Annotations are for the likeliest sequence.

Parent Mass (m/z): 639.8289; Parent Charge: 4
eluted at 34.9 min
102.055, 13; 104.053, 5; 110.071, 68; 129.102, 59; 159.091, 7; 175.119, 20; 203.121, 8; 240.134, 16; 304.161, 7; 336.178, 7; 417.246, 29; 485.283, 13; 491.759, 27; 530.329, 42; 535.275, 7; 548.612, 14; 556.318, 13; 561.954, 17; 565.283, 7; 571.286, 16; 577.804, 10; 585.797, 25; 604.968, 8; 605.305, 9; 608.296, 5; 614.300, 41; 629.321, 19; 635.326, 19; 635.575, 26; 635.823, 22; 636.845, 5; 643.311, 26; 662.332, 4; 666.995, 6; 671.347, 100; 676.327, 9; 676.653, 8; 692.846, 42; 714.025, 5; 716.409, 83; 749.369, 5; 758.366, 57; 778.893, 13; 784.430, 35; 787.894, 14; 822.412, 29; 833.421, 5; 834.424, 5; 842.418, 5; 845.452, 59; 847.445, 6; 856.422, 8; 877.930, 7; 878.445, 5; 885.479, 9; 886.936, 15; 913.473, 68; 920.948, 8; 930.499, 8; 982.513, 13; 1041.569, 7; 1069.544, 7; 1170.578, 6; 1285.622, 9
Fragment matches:
ion	m/z
y1	175.119
y2	304.161
y3	417.246
y4	530.329
y5	716.409
y6	845.452
y7	982.513
y7²⁺	491.759
y8	1069.544
y8²⁺	535.275
y9²⁺	585.797
y10	1285.622
y10²⁺	643.311
y11²⁺	692.846
y12²⁺	758.366
y13²⁺	822.412
y13³⁺	548.612
y14²⁺	886.936
y15³⁺	629.321
b4	485.283
b5	556.318
b6	671.347
b6²⁺	336.178
b7	784.430
b8	913.473
b9	1041.569
b14²⁺	787.894
b15²⁺	856.422
b15³⁺	571.286
b16²⁺	920.948
b16³⁺	614.300
b17³⁺	676.327
b18³⁺	714.025
y12-H2O²⁺	749.369
y14-H2O²⁺	877.930
b10-H2O²⁺	577.804
b14-H2O²⁺	778.893
a8	885.479
p-H2O⁴⁺	635.326
p-NH3⁴⁺	635.575
Imm-E	102.055
Imm-M	104.053
Imm-H	110.071
Imm-W	159.091
p-NH3⁴⁺ 13C	635.823
Candidates:
1. RLTNADLEKMVDTSHEWIIER 99%
PTMs: none
Theoretical neutral mass: 2555.2802 Da
Share of listed intensity explained: 85%
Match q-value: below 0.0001
Protein's organism: Akkermansia muciniphila
Observed mass: 2555.286 Da

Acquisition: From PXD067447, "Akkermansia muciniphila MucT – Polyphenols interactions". Biological source: Akkermansia muciniphila ATCC BAA-835. Sample details: strain: MucT (ATCC BAA-835); material: cells; medium: basal medium; treatment: vehicle control; time: 21 h. Protease for the digest: trypsin. MS instrument: Orbitrap Exploris 480 | fragmentation: HCD.